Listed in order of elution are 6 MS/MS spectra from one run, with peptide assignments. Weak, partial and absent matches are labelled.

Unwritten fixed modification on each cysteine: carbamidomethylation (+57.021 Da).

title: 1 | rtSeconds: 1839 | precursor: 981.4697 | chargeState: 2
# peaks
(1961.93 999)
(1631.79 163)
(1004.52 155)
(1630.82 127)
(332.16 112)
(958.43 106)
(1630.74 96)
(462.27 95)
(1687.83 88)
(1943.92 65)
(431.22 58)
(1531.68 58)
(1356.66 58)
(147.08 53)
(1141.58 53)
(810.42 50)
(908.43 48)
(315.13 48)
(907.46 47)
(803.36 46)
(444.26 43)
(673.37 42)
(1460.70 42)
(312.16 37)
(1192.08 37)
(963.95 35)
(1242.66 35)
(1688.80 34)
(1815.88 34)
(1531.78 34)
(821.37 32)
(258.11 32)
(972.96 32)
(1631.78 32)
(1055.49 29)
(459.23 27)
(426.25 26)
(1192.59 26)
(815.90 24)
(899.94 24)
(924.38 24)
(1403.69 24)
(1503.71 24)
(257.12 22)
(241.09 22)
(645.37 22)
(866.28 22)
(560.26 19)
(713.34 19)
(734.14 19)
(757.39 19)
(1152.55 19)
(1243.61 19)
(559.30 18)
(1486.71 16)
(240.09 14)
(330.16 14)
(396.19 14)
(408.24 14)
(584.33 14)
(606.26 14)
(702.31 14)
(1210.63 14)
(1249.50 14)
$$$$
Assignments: 147.08 [y_1 +Q], 332.16 [y_3 +GQ], 431.22 [y_4 +V], 559.30 [y_6 +GA], 810.42 [y_9 +PPG], 907.46 [y_10 +P], 1004.52 [y_11 +P], 1141.58 [y_12 +H], 1356.66 [y_14 +NT], 821.37 [b_7], 958.43 [b_8 +H], 1055.49 [b_9 +P], 1152.55 [b_10 +P], 1403.69 [b_13 +PPG], 1460.70 [b_14 +G], 1630.82 [b_16 +AV], 815.90 [b_16(2+)], 1687.83 [b_17 +G], 1815.88 [b_18 +Q], 908.43 [b_18(2+)], 258.11 [y_2-NH3], 315.13 [y_3-NH3], 312.16 [b_3-H2O], 459.23 [b_4-H2O], 702.31 [b_6-H2O], 803.36 [b_7-H2O], 899.94 [b_18-NH3(2+)], 972.96 [precursor-NH3(2+)]
Best candidate: DLTFENTHPPPPGGAVGQQ [99%]
Modified residues: none | Bonds covered: 11 of 18 | Residues whose order the peaks leave open: D1-E5, N6-T7, P11-G13

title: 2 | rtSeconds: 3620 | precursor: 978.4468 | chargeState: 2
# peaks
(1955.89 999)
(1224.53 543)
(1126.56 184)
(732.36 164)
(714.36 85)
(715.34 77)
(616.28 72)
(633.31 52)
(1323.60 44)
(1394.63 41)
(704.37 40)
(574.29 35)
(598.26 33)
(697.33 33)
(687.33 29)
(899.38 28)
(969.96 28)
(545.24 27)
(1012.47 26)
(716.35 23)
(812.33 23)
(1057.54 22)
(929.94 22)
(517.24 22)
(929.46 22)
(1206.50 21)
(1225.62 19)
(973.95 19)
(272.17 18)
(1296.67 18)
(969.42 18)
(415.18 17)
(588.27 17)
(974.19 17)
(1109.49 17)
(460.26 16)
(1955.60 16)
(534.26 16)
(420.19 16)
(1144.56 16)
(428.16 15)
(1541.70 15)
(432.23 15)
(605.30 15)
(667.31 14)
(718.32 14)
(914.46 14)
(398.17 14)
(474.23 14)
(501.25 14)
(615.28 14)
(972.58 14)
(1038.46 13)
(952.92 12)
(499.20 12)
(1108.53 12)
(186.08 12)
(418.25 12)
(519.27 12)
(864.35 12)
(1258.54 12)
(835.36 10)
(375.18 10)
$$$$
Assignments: 460.26 [y_5], 574.29 [y_6 +N], 812.33 [y_8 +GT[Phospho]], 899.38 [y_9 +S], 1224.53 [y_12 +PDL], 1323.60 [y_13 +V], 1394.63 [y_14 +A], 1541.70 [y_15 +F], 633.31 [b_7], 732.36 [b_8 +V], 1057.54 [b_11 +PDL], 1144.56 [b_12 +S], 914.46 [y_10-H3PO4], 1206.50 [y_12-H2O], 1225.62 [y_13-H3PO4], 1296.67 [y_14-H3PO4], 398.17 [b_5-NH3], 545.24 [b_6-NH3], 615.28 [b_7-H2O], 616.28 [b_7-NH3], 714.36 [b_8-H2O], 715.34 [b_8-NH3], 1126.56 [b_12-H2O], 605.30 [a_7], 704.37 [a_8], 929.46 [precursor-H3PO4(2+)], 969.42 [precursor-H2O(2+)], 1955.89 [precursor], 420.19 [internal SNFA]
Best candidate: GGVSNFAVPDLSGT[Phospho]NGQGAK [90%]
Modified residues: phosphorylation on T14 | Bonds covered: 8 of 19 | Residues whose order the peaks leave open: G1-N5, P9-L11, G13-T14, G16-K20

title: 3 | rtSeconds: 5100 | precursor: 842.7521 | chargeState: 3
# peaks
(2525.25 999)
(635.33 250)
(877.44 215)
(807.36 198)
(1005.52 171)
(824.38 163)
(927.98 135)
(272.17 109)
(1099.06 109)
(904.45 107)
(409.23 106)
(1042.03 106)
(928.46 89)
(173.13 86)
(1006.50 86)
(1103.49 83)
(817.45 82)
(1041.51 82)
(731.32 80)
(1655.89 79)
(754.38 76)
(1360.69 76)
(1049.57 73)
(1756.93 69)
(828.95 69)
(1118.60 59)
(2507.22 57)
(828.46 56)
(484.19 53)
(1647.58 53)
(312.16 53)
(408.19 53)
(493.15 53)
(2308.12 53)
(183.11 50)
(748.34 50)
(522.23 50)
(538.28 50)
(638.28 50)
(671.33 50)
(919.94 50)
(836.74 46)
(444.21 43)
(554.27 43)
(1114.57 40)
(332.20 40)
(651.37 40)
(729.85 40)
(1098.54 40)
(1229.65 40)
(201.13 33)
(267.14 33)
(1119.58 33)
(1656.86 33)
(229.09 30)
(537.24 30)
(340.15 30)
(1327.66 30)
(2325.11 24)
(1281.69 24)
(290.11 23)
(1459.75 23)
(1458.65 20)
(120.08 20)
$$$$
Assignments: 272.17 [y_2 +PR], 409.23 [y_3 +H], 635.33 [y_5 +PE], 1103.49 [y_9], 1458.65 [y_12 +NQL], 729.85 [y_12(2+)], 877.44 [y_15(2+) +PVV], 927.98 [y_16(2+) +T], 1041.51 [y_19(2+) +GGL], 1098.54 [y_20(2+) +N], 2325.11 [y_21 +E], 201.13 [b_2 +VT], 444.21 [b_4 +EN], 671.33 [b_7 +GGL], 817.45 [y_7-H3PO4], 904.45 [y_8-H3PO4], 1005.52 [y_9-H3PO4], 1118.60 [y_10-H3PO4], 1360.69 [y_12-H3PO4], 1459.75 [y_13-H3PO4], 1655.89 [y_15-H3PO4], 828.46 [y_15-H3PO4(2+)], 1756.93 [y_16-H3PO4], 2308.12 [y_21-NH3], 183.11 [b_2-H2O], 312.16 [b_3-H2O], 754.38 [b_8-H2O], 1049.57 [b_11-H2O], 173.13 [a_2], 836.74 [precursor-NH3(3+)], 2525.25 [precursor]
Best candidate: VTENGGLTPVVNQLTSLS[Phospho]PEHPR via the M+1 peak [95%]
Modified residues: phosphorylation on S18 | Bonds covered: 10 of 22 | Residues whose order the peaks leave open: V1-T2, G5-L7, P9-V11, N12-L14, T15-S18, P19-E20, P22-R23

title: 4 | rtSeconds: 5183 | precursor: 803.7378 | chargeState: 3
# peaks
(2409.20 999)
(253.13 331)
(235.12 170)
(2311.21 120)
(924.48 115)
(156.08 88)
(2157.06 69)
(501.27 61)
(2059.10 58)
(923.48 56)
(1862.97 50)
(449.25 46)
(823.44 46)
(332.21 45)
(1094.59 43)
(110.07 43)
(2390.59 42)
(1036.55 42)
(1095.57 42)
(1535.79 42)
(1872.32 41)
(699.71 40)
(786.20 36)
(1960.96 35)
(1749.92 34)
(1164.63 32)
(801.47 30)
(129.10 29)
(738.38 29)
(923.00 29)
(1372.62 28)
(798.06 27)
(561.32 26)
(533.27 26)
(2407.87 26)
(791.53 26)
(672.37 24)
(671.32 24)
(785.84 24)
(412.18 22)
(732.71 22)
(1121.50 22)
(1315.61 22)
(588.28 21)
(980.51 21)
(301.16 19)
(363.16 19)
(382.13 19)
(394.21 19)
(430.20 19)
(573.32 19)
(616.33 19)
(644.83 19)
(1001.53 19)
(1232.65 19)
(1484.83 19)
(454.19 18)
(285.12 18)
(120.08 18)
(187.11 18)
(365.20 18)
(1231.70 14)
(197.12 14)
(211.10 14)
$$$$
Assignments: 156.08 [y_1 +H], 253.13 [y_2 +P], 449.25 [y_4 +PV], 823.44 [y_7 +FNL], 924.48 [y_8 +T], 1094.59 [y_10 +GI], 616.33 [y_11(2+) +H], 644.83 [y_12(2+) +G], 430.20 [b_4], 1315.61 [b_12], 1372.62 [b_13 +G], 1960.96 [b_18], 2157.06 [b_20 +PV], 235.12 [y_2-H2O], 412.18 [b_4-H2O], 454.19 [b_8-H2O(2+)], 1749.92 [b_17-H3PO4], 1862.97 [b_18-H3PO4], 980.51 [b_19-H3PO4(2+)], 2059.10 [b_20-H3PO4], 187.11 [a_2], 798.06 [precursor-NH3(3+)], 2409.20 [precursor], 363.16 [internal TFN], 120.08 [immonium F]
Best candidate: VDSQSS[Phospho]LKPVGHGITFNLPVPH [45%] or VDSQS[Phospho]SLKPVGHGITFNLPVPH [35%] or VDS[Phospho]QSSLKPVGHGITFNLPVPH [15%]
The fragments leave the site open.

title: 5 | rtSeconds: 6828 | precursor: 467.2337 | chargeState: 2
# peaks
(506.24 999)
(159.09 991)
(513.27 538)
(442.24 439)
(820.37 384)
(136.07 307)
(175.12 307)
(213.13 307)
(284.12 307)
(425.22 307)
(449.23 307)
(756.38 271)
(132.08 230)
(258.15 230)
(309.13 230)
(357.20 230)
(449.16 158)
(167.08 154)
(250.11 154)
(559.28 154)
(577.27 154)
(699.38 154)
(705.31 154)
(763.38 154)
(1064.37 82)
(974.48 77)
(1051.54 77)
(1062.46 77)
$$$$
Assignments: 175.12 [y_1 +R], 506.24 [y_4 +PSM[Oxidation]], 577.27 [y_5 +A], 820.37 [y_7 +GW], 357.20 [b_3 +LGW], 513.27 [y_5-CH4SO], 159.09 [immonium W]
Best candidate: LGWAPSM[Oxidation]R [95%]
Modified residues: oxidation on M7 | Bonds covered: 4 of 7 | Residues whose order the peaks leave open: G2-W3, P5-M7

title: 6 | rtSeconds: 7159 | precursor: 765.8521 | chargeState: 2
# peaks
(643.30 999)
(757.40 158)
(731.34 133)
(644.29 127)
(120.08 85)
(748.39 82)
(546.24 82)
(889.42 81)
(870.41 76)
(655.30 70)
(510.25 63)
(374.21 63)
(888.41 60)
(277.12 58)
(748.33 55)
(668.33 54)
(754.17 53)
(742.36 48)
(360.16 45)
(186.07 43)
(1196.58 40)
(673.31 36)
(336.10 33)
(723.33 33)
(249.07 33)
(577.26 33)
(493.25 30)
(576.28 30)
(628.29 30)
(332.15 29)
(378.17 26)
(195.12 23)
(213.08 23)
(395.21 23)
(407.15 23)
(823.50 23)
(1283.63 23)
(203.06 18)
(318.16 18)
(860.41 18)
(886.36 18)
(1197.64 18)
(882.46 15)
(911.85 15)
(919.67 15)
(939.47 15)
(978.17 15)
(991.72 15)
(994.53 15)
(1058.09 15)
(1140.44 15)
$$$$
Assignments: 249.07 [y_2 +DD], 546.24 [y_5 +PLS], 643.30 [y_6 +P], 277.12 [b_2 +FE], 378.17 [b_3 +T], 888.41 [b_7], 360.16 [b_3-H2O], 870.41 [b_7-H2O], 120.08 [immonium F]
Best candidate: FETFSYLPPLSDD [75%]

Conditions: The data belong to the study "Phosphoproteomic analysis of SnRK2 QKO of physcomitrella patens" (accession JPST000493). The sample was digested using trypsin. Data acquired on TripleTOF 5600.